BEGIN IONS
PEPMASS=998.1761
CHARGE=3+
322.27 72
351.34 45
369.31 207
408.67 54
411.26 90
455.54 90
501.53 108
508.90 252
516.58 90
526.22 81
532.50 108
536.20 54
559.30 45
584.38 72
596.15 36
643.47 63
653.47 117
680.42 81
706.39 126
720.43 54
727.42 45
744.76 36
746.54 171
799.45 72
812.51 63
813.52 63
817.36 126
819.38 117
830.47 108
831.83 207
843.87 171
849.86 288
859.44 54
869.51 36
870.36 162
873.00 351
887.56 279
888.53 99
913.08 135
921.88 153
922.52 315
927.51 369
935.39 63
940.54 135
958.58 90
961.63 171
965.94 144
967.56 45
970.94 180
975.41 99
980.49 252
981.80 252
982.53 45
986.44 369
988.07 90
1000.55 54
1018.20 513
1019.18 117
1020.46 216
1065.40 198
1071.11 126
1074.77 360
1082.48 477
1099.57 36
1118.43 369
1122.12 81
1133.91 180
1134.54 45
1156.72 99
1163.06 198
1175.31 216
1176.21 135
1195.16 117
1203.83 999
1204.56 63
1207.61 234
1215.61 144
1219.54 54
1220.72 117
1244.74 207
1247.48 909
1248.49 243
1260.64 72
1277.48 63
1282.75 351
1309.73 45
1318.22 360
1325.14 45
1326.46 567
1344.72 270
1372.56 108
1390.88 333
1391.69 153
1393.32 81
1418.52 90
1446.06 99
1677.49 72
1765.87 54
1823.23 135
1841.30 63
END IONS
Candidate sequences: {"VIESASGDAQNFSPLTETELNKLGSGSIK": 0.90}
Modifications: none
Precursor error: +0.9 ppm
Explained intensity: 38%
Cleavages seen: 11 of 28
Fragment ions: 411.26 (b4-H2O), 508.90 (y10(2+)), 559.30 (a6), 643.47 (y7-H2O), 812.51 (b9-H2O), 830.47 (b9), 831.83 (y24(3+)), 843.87 (y16(2+)), 887.56 (y17(2+)), 927.51 (y27(3+)), 940.54 (b10-H2O), 958.58 (b10), 1018.20 (y19(2+)), 1082.48 (y20(2+)), 1175.31 (y22(2+)), 1203.83 (y23(2+)), 1219.54 (b12), 1247.48 (y24(2+)), 1282.75 (y25(2+)), 1326.46 (y26(2+)), 1390.88 (y27(2+))

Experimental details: Species in the dataset: Bathymodiolus thermophilus and Bathymodiolus azoricus. Sample details: material: gill tissue. Digestion was done with trypsin. Fragment tolerance: 0.5 m/z.